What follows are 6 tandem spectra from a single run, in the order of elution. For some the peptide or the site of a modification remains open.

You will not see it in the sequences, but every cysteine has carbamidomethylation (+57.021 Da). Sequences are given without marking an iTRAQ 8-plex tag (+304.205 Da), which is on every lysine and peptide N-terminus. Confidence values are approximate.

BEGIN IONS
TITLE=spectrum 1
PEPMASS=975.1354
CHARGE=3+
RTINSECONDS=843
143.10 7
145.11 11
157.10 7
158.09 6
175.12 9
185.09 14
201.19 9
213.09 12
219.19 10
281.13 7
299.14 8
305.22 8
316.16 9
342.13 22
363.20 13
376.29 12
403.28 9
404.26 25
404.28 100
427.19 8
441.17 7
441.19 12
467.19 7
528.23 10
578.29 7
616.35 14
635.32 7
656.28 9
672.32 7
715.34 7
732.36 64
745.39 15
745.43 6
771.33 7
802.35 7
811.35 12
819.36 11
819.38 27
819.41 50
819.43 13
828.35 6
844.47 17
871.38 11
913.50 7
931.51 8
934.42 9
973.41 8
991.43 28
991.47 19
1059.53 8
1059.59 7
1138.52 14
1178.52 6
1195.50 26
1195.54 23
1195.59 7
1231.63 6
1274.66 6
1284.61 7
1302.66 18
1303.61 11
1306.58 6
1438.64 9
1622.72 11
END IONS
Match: VPDEVSQN[Deamidated]GAPSNQGFGDSPGSQSTR
Match confidence: strong
Matched peaks: 404.28 = b1+, 732.36 = y7+, 819.41 = y8+, 991.43 = y10+, 1195.54 = y12+, 1302.66 = b10+, 844.47 = b5+, 616.35 = b3+, 185.09 = PS internal, 1138.52 = y11+, 363.20 = y3+, 441.19 = PDEV internal, 376.29 = a1+, 811.35 = y16++, 528.23 = PDEVS internal, 934.42 = y9+, 175.12 = y1+, 427.19 = PSNQ internal, 299.14 = PSN internal, 931.51 = b6+, 913.50 = b6-H2O+, 715.34 = y7-NH3+, 157.10 = PS-CO internal, 578.29 = y5+, 635.32 = y6+, 281.13 = PSN-H2O internal, 802.35 = y16-H2O++, 1178.52 = y12-NH3+, 1306.58 = y13-NH3+, 158.09 = y1-NH3+, 1231.63 = b9+

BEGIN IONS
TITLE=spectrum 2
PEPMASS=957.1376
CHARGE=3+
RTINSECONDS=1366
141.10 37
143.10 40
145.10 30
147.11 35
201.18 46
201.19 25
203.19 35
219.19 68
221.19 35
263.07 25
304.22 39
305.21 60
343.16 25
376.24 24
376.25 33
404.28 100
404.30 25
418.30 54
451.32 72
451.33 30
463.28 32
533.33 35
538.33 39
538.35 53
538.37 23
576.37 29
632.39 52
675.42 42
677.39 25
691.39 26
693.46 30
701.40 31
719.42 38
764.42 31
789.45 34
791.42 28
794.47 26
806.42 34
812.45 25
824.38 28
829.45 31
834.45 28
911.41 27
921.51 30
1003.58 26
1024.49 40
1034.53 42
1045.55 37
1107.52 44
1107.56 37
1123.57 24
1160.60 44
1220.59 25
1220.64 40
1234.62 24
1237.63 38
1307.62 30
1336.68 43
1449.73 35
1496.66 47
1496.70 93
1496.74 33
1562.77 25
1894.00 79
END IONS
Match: VEVSDSGELNNLM[Oxidation]DSEQYSK as its M+1 isotope
Match confidence: weak
Next best: VEVSDSGELNN[Deamidated]LM[Oxidation]DSEQYSK, very weak; VEVSDSGELN[Deamidated]NLM[Oxidation]DSEQYSK, very weak
Matched peaks, assuming the first: 404.28 = b1+, 451.32 = y1+, 538.35 = y2+, 632.39 = b3+, 1220.64 = b9+, 719.42 = b4+, 1107.56 = b8+, 1045.55 = y6+, 533.33 = b2+, 1307.62 = y8+, 834.45 = b5+, 812.45 = y4-NH3+

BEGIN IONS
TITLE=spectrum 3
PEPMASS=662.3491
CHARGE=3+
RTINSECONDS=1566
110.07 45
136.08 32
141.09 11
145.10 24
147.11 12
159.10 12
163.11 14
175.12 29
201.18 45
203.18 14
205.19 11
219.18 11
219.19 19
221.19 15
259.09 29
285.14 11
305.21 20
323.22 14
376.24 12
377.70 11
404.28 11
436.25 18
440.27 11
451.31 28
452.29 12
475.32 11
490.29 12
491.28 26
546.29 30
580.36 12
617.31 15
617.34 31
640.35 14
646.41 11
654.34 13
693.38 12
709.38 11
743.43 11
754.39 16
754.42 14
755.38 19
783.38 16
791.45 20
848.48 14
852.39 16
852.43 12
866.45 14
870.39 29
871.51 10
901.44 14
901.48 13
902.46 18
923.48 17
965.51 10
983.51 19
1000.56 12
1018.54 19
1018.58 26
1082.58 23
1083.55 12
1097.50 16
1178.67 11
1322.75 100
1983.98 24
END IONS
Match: EGYESLVFHATGVGGR as its M+2 isotope
Match confidence: very strong
Matched peaks: 110.07 = immonium H, 136.08 = immonium Y, 617.34 = y7+, 546.29 = y6+, 175.12 = y1+, 491.28 = b2+, 1082.58 = b7+, 983.51 = b6+, 754.39 = y8+, 783.38 = b4+, 852.39 = b5-H2O+, 654.34 = b3+, 901.48 = y9+, 377.70 = y8++, 965.51 = b6-H2O+

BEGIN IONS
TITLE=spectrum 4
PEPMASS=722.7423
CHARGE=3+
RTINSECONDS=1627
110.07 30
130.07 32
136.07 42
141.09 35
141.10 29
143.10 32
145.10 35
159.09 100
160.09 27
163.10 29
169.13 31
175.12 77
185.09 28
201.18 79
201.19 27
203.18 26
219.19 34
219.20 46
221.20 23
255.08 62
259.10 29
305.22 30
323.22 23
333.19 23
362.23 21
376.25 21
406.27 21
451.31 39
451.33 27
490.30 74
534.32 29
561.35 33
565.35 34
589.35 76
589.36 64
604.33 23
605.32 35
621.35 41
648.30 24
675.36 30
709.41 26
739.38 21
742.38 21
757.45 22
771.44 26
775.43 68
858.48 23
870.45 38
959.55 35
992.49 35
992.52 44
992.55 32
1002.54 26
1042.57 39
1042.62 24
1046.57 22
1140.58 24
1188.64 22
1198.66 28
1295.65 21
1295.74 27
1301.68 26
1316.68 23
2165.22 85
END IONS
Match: GQVWLATIPADGSGGK as its M+1 isotope
Match confidence: very strong
Matched peaks: 159.09 = immonium W, 490.30 = b2+, 775.43 = b4+, 589.36 = b3+, 992.52 = y8+, 451.31 = y1+, 959.55 = b6+, 565.35 = y3+, 561.35 = a3+, 709.41 = y5+, 1042.62 = b7-H2O+, 1188.64 = y10-H2O+, 362.23 = b1+

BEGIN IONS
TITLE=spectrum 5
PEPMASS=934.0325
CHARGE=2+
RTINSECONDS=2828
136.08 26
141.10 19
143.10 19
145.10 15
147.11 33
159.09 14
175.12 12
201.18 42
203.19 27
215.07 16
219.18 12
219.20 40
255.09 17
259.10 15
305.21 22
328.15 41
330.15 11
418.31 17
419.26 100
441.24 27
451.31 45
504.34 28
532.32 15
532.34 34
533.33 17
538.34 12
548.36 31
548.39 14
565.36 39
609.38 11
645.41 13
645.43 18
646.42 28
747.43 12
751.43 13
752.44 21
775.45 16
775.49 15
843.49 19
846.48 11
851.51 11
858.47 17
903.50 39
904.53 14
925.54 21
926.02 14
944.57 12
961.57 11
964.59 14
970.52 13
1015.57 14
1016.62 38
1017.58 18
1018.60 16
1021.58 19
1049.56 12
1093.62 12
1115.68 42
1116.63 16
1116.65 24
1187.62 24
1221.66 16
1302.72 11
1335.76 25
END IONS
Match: no confident match

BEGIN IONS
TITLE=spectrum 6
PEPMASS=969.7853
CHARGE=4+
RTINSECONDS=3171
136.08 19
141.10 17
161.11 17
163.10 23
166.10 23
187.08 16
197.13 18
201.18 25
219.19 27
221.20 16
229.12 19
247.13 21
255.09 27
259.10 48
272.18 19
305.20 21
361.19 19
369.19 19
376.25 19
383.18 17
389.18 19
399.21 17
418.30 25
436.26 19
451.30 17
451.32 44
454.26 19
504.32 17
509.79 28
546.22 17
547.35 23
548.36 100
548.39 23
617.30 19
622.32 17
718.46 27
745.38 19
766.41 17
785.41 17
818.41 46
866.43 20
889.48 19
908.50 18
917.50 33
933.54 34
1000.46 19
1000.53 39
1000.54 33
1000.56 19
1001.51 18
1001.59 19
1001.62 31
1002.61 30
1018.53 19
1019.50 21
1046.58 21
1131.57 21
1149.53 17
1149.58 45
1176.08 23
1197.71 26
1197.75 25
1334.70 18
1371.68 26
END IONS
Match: AQQGEVTMLANLADPGYALELSTPVPSVGLPK as its M+1 isotope
Match confidence: moderate
Next best: AQQGEVTMLAN[Deamidated]LADPGYALELSTPVPSVGLPK, very weak
Either deamidation, or the instrument picked a heavier isotope.
Matched peaks, assuming the first: 548.36 = y2+, 1149.58 = b8+, 451.32 = y1+, 1000.54 = b7-H2O+, 917.50 = b6+, 1001.62 = y7+, 718.46 = y4+, 1197.75 = y9+, 1131.57 = b8-H2O+, 1018.53 = b7+, 389.18 = PGYA internal, 454.26 = PSVGL internal, 136.08 = immonium Y, 376.25 = b1+, 1001.51 = b7-NH3+

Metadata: Source species: Arachis hypogaea. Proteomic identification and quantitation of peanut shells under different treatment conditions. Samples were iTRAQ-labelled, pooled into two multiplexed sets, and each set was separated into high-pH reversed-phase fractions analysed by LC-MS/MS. Sample conditions: run type: fraction series; material: shell; extract: high-pH reversed-phase peptide fraction; itraq channels: mixed treatment conditions. Proteolysis: trypsin. What were the spectra measured on? TripleTOF 5600.